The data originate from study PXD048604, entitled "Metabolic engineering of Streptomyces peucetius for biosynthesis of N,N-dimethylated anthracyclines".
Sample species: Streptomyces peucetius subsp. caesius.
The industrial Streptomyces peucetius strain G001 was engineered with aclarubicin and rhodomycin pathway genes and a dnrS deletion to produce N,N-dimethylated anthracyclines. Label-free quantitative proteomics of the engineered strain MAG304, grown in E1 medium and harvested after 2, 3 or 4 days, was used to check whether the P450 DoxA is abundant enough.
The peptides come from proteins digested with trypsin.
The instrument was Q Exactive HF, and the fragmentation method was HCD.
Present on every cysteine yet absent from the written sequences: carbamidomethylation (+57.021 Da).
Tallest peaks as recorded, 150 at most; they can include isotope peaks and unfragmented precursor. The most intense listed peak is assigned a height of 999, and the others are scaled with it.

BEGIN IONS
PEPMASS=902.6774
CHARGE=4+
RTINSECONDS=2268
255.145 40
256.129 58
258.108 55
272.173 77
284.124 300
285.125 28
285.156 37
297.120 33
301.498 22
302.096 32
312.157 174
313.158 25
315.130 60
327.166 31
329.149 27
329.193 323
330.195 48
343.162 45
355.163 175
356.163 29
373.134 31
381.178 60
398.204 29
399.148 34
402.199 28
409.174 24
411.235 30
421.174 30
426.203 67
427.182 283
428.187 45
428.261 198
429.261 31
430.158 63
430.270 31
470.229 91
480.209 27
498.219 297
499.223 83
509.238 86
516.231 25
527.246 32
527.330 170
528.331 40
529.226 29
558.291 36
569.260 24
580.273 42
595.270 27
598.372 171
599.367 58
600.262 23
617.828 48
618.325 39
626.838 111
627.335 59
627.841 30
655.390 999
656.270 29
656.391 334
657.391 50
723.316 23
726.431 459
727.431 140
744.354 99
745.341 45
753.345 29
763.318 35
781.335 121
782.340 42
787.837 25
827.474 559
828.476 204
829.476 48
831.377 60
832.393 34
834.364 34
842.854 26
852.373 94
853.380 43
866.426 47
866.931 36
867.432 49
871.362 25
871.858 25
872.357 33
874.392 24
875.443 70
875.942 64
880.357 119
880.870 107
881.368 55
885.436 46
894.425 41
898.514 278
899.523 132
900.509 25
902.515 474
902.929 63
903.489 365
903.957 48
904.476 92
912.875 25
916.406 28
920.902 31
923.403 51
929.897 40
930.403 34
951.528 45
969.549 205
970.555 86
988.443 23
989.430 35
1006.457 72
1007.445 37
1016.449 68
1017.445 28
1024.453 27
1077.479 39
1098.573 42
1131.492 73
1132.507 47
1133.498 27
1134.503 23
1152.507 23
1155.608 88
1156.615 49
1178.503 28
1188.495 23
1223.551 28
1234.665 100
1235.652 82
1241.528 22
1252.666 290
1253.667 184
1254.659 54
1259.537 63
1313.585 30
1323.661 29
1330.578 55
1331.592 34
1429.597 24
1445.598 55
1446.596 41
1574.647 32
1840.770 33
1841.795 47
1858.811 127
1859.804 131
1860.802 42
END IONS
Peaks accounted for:
272.173 y2 +PR
329.193 y3 +G
428.261 y4 +V
527.330 y5 +V
598.372 y6 +A
655.390 y7 +G
726.431 y8 +A
827.474 y9 +T
898.514 y10 +A
969.549 y11 +A
1098.573 y12 +E
1155.608 y13 +G
1252.666 y14 +P
626.838 y14(2+)
875.443 y19(2+)
343.162 b4
558.291 b6 +SK
744.354 b8 +GE
831.377 b9 +S
1016.449 b11 +GQ
1131.492 b12 +D
1259.537 b13 +Q
1330.578 b14 +A
1445.598 b15 +D
723.316 b15(2+)
1574.647 b16 +E
787.837 b16(2+)
880.357 b18(2+) +QG
1858.811 b19 +V
929.897 b19(2+)
1178.503 b24(2+)
255.145 y2-NH3
411.235 y4-NH3
951.528 y11-H2O
1234.665 y14-H2O
1235.652 y14-NH3
617.828 y14-H2O(2+)
866.426 y19-H2O(2+)
871.362 b10-NH3
1241.528 b13-H2O
1313.585 b14-NH3
842.854 b17-H2O(2+)
1840.770 b19-H2O
1841.795 b19-NH3
920.902 b19-H2O(2+)
258.108 int EQ
284.124 int DAP
285.156 int QGV
302.096 int DDA
312.157 int PVD
315.130 int DQA
355.163 int APGE
373.134 int DEQ
399.148 int DDAP
402.199 int ESKG
427.182 int PVDD
430.158 int DQAD
498.219 int PVDDA
527.246 int PGEAAT
595.270 int PVDDAP
285.125 int DAP iso1
313.158 int PVD iso1
330.195 y3 iso1
356.163 int APGE iso1
428.187 int PVDD iso1
429.261 y4 iso1
499.223 int PVDDA iso1
528.331 y5 iso1
618.325 y14-H2O(2+) iso1
627.335 y14(2+) iso1
627.841 y14(2+) iso2
656.391 y7 iso1
657.391 y7 iso2
727.431 y8 iso1
828.476 y9 iso1
829.476 y9 iso2
866.931 y19-H2O(2+) iso1
867.432 y19-H2O(2+) iso2
875.942 y19(2+) iso1
899.523 y10 iso1
930.403 b19(2+) iso1
970.555 y11 iso1
1017.445 b11 iso1
1156.615 y13 iso1
1253.667 y14 iso1
1331.592 b14 iso1
1446.596 b15 iso1
1859.804 b19 iso1
1860.802 b19 iso2
Proposed sequence: AAAESKGESGQDQADEQGVPVDDAPGEAATAGAVVGPR 0.99
Modifications: none | Chemical formula: C147H235N45O61 | Monoisotopic mass: 3606.6670 Da | Precursor error: +3.7 ppm | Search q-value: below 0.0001 | Neutral mass: 3606.680 Da | Stretches of unproven order: A1-E4, S5-K6, G7-E8, G10-Q11, Q17-G18, P20-A24, P37-R38